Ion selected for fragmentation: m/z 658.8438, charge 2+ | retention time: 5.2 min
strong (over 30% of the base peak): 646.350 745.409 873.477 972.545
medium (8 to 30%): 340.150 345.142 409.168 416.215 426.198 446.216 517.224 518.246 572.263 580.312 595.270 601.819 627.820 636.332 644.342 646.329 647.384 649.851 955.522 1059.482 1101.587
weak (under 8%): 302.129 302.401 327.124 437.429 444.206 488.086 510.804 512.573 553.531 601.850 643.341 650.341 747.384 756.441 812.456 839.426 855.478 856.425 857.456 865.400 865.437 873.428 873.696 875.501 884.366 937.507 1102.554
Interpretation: [+57.0215]-GTEVQVDDIKR, strong
Matched intensity: 64%
Bond coverage: 6 of 10
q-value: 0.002
Protein: RuvB-like 2 (Ruvbl2, Q9WTM5)
Position in protein: 418-428
Protein's organism: Mus musculus
Fragment annotation:
  646.350 y_5
  745.409 y_6
  873.477 y_7
  972.545 y_8
  1101.587 y_9
  601.819 y_10++
  345.142 b_3
  444.206 b_4
  572.263 b_5
  855.478 y_7-H2O
  955.522 y_8-NH3
  327.124 b_3-H2O
  426.198 b_4-H2O
  884.366 b_8-NH3
  416.215 a_4

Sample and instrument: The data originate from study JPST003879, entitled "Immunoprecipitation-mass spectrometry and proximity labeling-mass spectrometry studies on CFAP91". Taxon: Mus musculus. The sample: method: nanoLC-MS/MS, timsTOF Pro. enzyme=trypsin.